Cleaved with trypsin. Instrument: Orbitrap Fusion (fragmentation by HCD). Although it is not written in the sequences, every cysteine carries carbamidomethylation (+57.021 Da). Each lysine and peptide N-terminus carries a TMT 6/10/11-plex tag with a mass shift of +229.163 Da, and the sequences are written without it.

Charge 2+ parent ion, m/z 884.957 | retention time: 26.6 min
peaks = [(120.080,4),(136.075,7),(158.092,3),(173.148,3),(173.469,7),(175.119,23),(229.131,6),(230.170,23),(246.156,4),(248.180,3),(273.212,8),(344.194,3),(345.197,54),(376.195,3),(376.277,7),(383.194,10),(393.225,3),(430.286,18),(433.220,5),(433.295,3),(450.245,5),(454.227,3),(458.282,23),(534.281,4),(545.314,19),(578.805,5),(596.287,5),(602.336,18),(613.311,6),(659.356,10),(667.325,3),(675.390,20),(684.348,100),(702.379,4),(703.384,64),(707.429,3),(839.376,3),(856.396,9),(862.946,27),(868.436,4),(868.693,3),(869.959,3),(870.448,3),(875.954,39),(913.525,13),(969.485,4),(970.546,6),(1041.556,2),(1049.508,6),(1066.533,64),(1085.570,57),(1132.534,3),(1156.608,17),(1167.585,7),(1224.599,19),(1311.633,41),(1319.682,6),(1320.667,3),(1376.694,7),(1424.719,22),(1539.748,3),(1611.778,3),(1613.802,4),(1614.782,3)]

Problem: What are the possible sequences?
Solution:
1) DISGTPLGDAYGFAR | 99%

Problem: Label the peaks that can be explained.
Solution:
- y6, 684.348
- b5, 703.384
- y10, 1066.533
- b9, 1085.570
- b1, 345.197
- y13, 1311.633
- p-H2O^2+, 875.954
- y1, 175.119
- b2, 458.282
- intact tag, 230.170
- y14, 1424.719
- a5, 675.390
- y12, 1224.599
- b3, 545.314
- a2, 430.286
- b4, 602.336
- b10, 1156.608
- b7, 913.525
- internal PLGD, 383.194
- y8, 856.396
- imm. Y, 136.075
- y11, 1167.585
- b12, 1376.694
- b11, 1319.682
- y2-NH3, 229.131
- b8, 970.546
- y5, 613.311
- y10-NH3, 1049.508
- y5-NH3, 596.287
- y4, 450.245
- y4-NH3, 433.220
- y9, 969.485
- y2, 246.156
- imm. F, 120.080
- y3-NH3, 376.195
- y6-NH3, 667.325
- y1-NH3, 158.092
- y8-NH3, 839.376
- internal PLGDA, 454.227
- y3, 393.225

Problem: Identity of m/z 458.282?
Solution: The peak at m/z 458.282 is b2: the first 2 residues (DI), charge 1+.

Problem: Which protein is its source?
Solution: Serine/threonine-protein phosphatase (CHLRE_01g050850v5, A0A2K3E839), residues 235 to 249.